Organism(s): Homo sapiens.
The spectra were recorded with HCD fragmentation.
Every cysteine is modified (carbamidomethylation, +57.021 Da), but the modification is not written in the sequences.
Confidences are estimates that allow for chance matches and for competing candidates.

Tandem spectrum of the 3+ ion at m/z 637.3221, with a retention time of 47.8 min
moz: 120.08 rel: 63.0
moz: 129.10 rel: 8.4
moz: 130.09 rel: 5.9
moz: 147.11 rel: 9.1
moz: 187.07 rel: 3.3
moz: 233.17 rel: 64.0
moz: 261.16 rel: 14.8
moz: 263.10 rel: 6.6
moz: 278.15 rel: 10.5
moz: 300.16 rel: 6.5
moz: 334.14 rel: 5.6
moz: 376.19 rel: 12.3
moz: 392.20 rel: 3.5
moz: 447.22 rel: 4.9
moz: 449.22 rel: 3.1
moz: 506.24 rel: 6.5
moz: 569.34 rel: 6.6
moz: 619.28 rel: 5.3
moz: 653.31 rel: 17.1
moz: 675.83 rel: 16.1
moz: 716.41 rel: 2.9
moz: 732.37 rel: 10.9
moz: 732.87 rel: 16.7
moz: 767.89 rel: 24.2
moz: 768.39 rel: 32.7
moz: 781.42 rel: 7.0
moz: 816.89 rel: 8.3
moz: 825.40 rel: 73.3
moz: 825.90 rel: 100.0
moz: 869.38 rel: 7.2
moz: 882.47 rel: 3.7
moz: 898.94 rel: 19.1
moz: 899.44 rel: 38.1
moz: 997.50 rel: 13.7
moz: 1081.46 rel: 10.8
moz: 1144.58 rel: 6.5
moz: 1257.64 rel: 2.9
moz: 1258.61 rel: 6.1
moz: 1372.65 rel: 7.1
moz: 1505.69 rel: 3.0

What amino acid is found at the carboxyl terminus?
The residue is lysine (K).

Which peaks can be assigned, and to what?
147.11: y1
278.15: y2
392.20: y3
449.22: y4
506.24: y5
653.31: y6
869.38: y8
1081.46: y10
619.28: y11++
675.83: y12++
732.37: y13++
767.89: y14++
825.40: y15++
898.94: y16++
261.16: b2
376.19: b3
447.22: b4
1257.64: b11
129.10: y1-H2O
130.09: y1-NH3
233.17: a2
187.07: internal DA
263.10: internal FD
300.16: internal DAL
334.14: internal FDA
120.08: immonium F
732.87: y13++ isotope
768.39: y14++ isotope
825.90: y15++ isotope
899.44: y16++ isotope

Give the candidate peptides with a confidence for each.
LFDALLRPDTDFGGNMK
Conf.: very strong